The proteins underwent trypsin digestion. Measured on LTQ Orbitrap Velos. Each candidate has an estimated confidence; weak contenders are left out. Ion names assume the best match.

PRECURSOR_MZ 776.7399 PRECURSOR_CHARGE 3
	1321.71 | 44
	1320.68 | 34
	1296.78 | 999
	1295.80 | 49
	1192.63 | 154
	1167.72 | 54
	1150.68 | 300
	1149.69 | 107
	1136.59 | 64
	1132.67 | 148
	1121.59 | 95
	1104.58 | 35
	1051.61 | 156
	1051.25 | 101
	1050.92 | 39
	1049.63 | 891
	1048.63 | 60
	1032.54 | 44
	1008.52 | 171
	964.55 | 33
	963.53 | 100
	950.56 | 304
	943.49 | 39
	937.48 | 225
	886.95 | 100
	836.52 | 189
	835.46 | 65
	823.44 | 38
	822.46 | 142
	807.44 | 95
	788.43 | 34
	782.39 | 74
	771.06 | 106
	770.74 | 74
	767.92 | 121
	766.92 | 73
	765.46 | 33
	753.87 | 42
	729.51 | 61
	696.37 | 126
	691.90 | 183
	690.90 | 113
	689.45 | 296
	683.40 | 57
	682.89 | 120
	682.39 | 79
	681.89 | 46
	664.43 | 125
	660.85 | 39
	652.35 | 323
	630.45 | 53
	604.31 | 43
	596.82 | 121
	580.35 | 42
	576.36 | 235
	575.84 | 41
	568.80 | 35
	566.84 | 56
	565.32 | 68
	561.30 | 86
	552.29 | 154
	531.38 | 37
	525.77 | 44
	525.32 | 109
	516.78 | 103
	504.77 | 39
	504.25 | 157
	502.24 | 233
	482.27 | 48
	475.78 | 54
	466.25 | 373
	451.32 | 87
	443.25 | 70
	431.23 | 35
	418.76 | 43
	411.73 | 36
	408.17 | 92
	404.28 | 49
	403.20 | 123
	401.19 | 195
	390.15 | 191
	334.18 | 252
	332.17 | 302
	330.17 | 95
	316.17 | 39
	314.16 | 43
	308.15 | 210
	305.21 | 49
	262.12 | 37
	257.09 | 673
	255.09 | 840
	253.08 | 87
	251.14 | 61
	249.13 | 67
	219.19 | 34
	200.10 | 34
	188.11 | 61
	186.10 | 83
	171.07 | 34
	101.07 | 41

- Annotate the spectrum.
  m/z 466.25: y4
m/z 565.32: y5
m/z 652.35: y6
m/z 822.46: y8
m/z 411.73: y8²⁺
m/z 937.48: y9
m/z 1008.52: y10
m/z 504.77: y10²⁺
m/z 1136.59: y11
m/z 568.80: y11²⁺
m/z 604.31: y12²⁺
m/z 886.95: y18²⁺
m/z 943.49: y19²⁺
m/z 330.17: b3
m/z 443.25: b4
m/z 835.46: b8
m/z 963.53: b9
m/z 482.27: b9²⁺
m/z 525.77: b10²⁺
m/z 1121.59: b11
m/z 561.30: b11²⁺
m/z 1192.63: b12
m/z 596.82: b12²⁺
m/z 1320.68: b13
m/z 660.85: b13²⁺
m/z 696.37: b14²⁺
m/z 753.87: b15²⁺
m/z 782.39: b16²⁺
m/z 1032.54: b10-H2O
m/z 516.78: b10-H2O²⁺
m/z 1104.58: b11-NH3
m/z 552.29: b11-H2O²⁺
m/z 770.74: p-H2O³⁺
m/z 771.06: p-NH3³⁺
m/z 101.07: imm(Q)

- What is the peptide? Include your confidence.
  [+42.0106]-SSLLIHAAQSAAQADGLSVPGHR (prob. 99%)

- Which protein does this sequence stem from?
  Uncharacterized protein (PTTT1_LOCUS30459, A0A8J9X6A0), residues 2 to 24.

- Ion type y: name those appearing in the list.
  y4, y5, y6, y8, y9, y10, y11, y12, y18 and y19.

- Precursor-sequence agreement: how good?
  m/z calculated: 776.7400. Resulting error: -0.1 ppm.